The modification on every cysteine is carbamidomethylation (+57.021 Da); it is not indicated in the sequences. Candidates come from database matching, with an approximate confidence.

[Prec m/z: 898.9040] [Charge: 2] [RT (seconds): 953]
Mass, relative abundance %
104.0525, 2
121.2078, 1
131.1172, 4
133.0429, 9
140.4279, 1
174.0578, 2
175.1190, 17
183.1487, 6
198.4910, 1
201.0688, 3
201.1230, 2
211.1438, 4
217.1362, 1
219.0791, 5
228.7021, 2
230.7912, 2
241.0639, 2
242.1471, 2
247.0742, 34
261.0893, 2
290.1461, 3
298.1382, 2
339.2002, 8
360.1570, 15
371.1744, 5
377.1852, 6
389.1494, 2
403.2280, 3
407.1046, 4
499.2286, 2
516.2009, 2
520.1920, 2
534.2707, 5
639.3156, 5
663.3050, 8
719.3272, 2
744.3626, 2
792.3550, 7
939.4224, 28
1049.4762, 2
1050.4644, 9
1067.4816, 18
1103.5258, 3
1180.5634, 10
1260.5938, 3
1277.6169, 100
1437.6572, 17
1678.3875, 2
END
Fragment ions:
m/z 175.1190: y1
m/z 290.1461: y2
m/z 403.2280: y3
m/z 534.2707: y4
m/z 663.3050: y5
m/z 792.3550: y6
m/z 939.4224: y7
m/z 1067.4816: y8
m/z 1180.5634: y9
m/z 1277.6169: y10
m/z 639.3156: y10++
m/z 1437.6572: y11
m/z 719.3272: y11++
m/z 247.0742: b2
m/z 360.1570: b3
m/z 520.1920: b4
m/z 1049.4762: y8-H2O
m/z 1050.4644: y8-NH3
m/z 1260.5938: y10-NH3
m/z 219.0791: a2
m/z 183.1487: internal PL-CO
m/z 211.1438: internal PL
m/z 261.0893: internal EM
m/z 339.2002: internal PLQ
m/z 371.1744: internal ICP
m/z 389.1494: internal DIC
m/z 104.0525: M immonium
m/z 133.0429: C(cam) immonium
Potential peptides:
  MDICPLQFEEMIDR (0.99)
Modified residues: only the fixed ones; Theoretical neutral mass: 1795.7943 Da; Error: -0.5 ppm; Share of listed intensity explained: 88%; Bond coverage: 12 of 13; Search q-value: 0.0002; Neutral mass: 1795.793 Da; Residues the ladder does not order: M1-D2

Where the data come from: Sample conditions: material: cells. The peptides come from proteins digested with trypsin. Source instrument: Orbitrap Fusion Lumos.